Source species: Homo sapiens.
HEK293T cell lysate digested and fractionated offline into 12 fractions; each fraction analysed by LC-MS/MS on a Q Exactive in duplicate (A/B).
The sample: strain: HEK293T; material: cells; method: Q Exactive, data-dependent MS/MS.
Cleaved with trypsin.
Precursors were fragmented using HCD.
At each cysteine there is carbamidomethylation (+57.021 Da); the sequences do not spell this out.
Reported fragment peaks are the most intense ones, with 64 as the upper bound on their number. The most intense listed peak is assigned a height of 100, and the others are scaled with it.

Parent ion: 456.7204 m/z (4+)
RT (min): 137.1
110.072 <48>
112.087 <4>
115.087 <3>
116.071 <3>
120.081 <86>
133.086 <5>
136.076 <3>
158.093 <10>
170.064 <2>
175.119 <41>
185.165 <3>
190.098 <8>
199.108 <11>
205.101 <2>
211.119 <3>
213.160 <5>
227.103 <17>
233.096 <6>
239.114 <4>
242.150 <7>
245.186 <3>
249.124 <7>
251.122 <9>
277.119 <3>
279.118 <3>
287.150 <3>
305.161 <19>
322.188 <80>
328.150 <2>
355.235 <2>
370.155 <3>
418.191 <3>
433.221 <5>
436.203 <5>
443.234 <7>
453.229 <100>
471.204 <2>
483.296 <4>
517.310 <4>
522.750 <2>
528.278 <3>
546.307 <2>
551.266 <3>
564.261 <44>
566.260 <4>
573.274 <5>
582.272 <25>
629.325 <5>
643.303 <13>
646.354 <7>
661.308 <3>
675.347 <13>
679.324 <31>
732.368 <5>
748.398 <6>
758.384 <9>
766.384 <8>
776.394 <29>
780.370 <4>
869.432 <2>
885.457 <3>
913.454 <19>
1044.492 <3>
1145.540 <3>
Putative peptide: FERLETHMTPEMFR
P(correct): 0.99
Close rivals: none close
PTMs: none
Formula: C80H122N22O23S2
Mass error: +1.7 ppm
Matched intensity: 84%
Bond coverage: 12 of 13
Source protein: ATP-dependent RNA helicase A (DHX9, Q08211)
Position in protein: 782-795
Precursor neutral mass: 1822.852 Da
Order taken from the database: F1-E2
Ion assignments: 453.229 y3+, 120.081 imm F, 322.188 y2+, 110.072 imm H, 564.261 y4-H2O+, 175.119 y1+, 679.324 y5+, 776.394 b6+, 582.272 y4+, 913.454 b7+, 227.103 internal-PE, 675.347 b5+, 199.108 internal-TP, 158.093 y1-NH3+, 251.122 internal-MF-CO, 758.384 b6-H2O+, 249.124 a2+, 233.096 internal-MT, 748.398 a6+, 573.274 b9++, 436.203 y3-NH3+, 433.221 b3+, 239.114 internal-TH, 566.260 y9-H2O++, 780.370 y6+, 112.087 imm R-NH3, 528.278 internal-ERLE, 279.118 internal-MF, 1044.492 b8+, 885.457 a7+, 661.308 y5-H2O+, 1145.540 b9+, 211.119 internal-TH-CO, 277.119 b2+, 370.155 internal-THM, 328.150 internal-TPE, 522.750 b8++, 546.307 b4+, 471.204 internal-THMT, 205.101 internal-MT-CO